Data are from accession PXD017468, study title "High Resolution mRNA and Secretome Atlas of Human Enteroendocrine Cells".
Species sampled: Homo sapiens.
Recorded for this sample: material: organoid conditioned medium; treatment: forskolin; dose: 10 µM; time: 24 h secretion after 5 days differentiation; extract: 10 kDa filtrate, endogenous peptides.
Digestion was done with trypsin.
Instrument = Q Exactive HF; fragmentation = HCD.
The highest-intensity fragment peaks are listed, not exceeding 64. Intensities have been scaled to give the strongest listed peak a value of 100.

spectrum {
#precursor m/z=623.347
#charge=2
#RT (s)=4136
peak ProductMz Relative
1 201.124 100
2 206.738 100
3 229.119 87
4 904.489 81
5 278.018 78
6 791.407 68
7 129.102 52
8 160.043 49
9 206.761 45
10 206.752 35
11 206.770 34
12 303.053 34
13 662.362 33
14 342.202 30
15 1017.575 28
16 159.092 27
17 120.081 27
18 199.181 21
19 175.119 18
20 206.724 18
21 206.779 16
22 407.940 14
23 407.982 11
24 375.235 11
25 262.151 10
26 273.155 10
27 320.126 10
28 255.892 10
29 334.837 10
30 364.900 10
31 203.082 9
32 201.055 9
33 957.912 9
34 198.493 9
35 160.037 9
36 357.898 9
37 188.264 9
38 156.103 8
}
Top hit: DLLLETWISR (firm)
Modified residues: none | Chemical formula: C57H92N14O17 | Calculated monoisotopic mass: 1244.6765 Da | Explained intensity: 43% | Bonds covered: 7 of 9 | Taxon: Homo sapiens | Neutral mass: 1244.679 Da | Termini: one end was not made by the enzyme
Peaks accounted for: 159.092: Imm-W | 175.119: y1 | 201.124: a2 | 229.119: b2 | 262.151: y2 | 342.202: b3 | 375.235: y3 | 662.362: y5 | 791.407: y6 | 904.489: y7 | 1017.575: y8